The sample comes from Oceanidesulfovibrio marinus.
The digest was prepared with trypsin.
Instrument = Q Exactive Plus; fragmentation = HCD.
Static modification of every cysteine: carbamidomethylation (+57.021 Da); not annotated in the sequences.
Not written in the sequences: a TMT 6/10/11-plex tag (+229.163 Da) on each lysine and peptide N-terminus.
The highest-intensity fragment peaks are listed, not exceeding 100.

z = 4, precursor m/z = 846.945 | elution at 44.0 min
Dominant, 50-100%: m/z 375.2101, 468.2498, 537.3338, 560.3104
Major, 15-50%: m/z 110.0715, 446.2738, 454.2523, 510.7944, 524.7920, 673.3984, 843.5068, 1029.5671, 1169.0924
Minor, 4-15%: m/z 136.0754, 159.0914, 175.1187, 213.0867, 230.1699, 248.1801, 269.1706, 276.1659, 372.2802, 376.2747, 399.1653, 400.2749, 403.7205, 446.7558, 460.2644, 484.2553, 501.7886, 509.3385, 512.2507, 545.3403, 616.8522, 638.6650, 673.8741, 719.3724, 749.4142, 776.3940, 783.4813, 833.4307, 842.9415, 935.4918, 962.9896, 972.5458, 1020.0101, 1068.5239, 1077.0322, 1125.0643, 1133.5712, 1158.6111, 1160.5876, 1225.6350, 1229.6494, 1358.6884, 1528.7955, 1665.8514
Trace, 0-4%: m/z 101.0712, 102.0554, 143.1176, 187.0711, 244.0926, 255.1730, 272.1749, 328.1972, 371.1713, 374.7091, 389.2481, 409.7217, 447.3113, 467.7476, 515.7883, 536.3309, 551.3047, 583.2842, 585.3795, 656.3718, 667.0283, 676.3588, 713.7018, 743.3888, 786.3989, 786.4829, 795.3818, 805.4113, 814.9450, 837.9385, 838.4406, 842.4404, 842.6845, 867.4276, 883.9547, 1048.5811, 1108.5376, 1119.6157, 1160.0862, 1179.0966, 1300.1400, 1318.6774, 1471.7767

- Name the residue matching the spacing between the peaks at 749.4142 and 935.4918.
  A difference of 186.0776 is observed; it matches tryptophan (W), residue mass 186.0793.

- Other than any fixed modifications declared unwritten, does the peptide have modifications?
  None.

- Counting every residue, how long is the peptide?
  30 residues in total.

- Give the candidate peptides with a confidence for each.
  GIHPDWIALNNGTTHGLEAEGEGIQVGLTR (prob. 99%)

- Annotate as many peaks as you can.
  imm(Q) 101.0712
imm(E) 102.0554
imm(H) 110.0715
imm(W) 159.0914
y1 175.1187
internal-EG 187.0711
internal-PD 213.0867
cleaved tag 230.1699
internal-GEG 244.0926
b3 2+ 269.1706
y2 276.1659
y6-H2O 2+ 328.1972
a2 372.2802
b5 2+ 375.2101
y3 389.2481
internal-PDW 399.1653
b2 400.2749
y4 446.2738
b6 2+ 468.2498
a3 509.3385
internal-PDWI 512.2507
b7-H2O 2+ 515.7883
b7 2+ 524.7920
b3 537.3338
y5 545.3403
b8-H2O 2+ 551.3047
b8 2+ 560.3104
internal-PDWIA 583.2842
b9 2+ 616.8522
b16 3+ 638.6650
y6-NH3 656.3718
y6 673.3984
b10 2+ 673.8741
b17 3+ 676.3588
b18 3+ 719.3724
b5 749.4142
y7 786.4829
y16 2+ 833.4307
parent-H2O 4+ 842.4404
parent-NH3 4+ 842.6845
parent-NH3 4+ 13C 842.9415
y8 843.5068
y17 2+ 883.9547
b6 935.4918
y19 2+ 962.9896
y9 972.5458
y20 2+ 1020.0101
y10 1029.5671
b7 1048.5811
y21-NH3 2+ 1068.5239
y21 2+ 1077.0322
b8 1119.6157
y22-NH3 2+ 1125.0643
y22 2+ 1133.5712
y11 1158.6111
y23-H2O 2+ 1160.0862
y23-NH3 2+ 1160.5876
y23 2+ 1169.0924
y24 2+ 1225.6350
y12 1229.6494
b23 2+ 1300.1400
y25 2+ 1318.6774
y13 1358.6884
y14 1471.7767
y15 1528.7955
y16 1665.8514

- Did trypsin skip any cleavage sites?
  No missed sites.

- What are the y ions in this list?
  y1, y2, y3, y4, y5, y6, y7, y8, y9, y10, y11, y12, y13, y14, y15, y16, y17, y19, y20, y21, y22, y23, y24 and y25.

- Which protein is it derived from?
  Class II fructose-bisphosphate aldolase (E8L03_19360, A0ABX6NJV8), residues 209 to 238 (not unique: other genes encoding it, 1).